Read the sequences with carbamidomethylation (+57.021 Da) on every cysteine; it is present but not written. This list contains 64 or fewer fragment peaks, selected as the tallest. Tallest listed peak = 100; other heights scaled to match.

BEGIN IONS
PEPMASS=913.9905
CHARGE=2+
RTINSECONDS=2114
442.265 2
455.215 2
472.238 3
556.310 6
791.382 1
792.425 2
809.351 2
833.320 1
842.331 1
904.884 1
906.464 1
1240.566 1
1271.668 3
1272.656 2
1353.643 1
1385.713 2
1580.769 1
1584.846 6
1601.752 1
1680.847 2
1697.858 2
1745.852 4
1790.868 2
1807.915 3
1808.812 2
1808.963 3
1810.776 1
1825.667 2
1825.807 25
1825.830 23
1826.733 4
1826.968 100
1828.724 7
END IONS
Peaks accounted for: y11 (1271.668), y12 +N (1385.713), y14 +AK (1584.846), b4 (442.265), b5 +N (556.310), b15 (1680.847), precursor (1826.968)
Peptide: IEAKNPNEPEFLQAVK 0.90
Elemental formula: C82H131N21O26 | Calculated mass: 1825.9574 Da | Error: +4.9 ppm | Matched intensity: 55% | Bonds covered: 4 of 15 | Measured neutral mass: 1825.966 Da | Residues the ladder does not order: I1-E2, A3-K4, P6-V15

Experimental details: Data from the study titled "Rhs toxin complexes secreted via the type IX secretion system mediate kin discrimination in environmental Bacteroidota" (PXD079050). organism=Chryseobacterium nematophagum. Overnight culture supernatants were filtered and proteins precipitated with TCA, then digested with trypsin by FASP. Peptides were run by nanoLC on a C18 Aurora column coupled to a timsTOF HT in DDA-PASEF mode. Sample conditions: material: culture supernatant (secreted proteins); time: overnight culture; extract: TCA precipitation. Digestion enzyme: trypsin. MS used: timsTOF HT.